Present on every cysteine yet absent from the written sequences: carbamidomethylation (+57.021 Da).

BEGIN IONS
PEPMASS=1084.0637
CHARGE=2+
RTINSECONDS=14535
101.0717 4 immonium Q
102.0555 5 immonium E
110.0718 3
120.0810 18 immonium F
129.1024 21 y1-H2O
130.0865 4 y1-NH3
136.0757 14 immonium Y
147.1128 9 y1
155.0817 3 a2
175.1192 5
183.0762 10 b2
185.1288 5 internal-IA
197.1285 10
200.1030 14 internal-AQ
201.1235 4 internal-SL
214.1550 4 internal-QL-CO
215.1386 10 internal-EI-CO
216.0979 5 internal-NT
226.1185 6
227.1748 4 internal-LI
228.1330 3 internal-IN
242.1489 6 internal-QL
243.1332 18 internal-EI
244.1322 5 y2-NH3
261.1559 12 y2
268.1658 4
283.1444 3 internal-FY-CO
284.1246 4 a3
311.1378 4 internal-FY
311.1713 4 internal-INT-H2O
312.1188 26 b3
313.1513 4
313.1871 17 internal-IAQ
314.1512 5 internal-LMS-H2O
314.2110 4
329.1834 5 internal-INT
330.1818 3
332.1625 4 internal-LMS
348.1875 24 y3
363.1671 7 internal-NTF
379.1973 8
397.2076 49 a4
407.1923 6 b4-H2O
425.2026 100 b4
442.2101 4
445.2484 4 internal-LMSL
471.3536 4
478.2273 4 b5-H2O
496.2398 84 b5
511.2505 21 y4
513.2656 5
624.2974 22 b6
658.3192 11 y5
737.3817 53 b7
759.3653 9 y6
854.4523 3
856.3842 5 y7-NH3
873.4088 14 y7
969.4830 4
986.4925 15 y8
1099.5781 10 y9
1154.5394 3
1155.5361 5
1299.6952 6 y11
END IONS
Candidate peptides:
1. [-17.0265]-QAEIAQLMSLIINTFYSNK (prob. 0.99)
Mods: cyclisation to pyroglutamate on the N-terminus | Elemental formula: C98H155N23O30S | Monoisotopic mass: 2166.1031 Da | Precursor error: +4.5 ppm | Share of listed intensity explained: 90% | Backbone bonds with an ion: 16 of 18 | Neutral mass: 2166.113 Da

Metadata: The sample was obtained from Homo sapiens. Sample conditions: material: primary fibroblasts; treatment: interleukin 1-beta; extract: cytoplasmic fraction; method: Q Exactive, data-dependent, label-free. These are HCD spectra.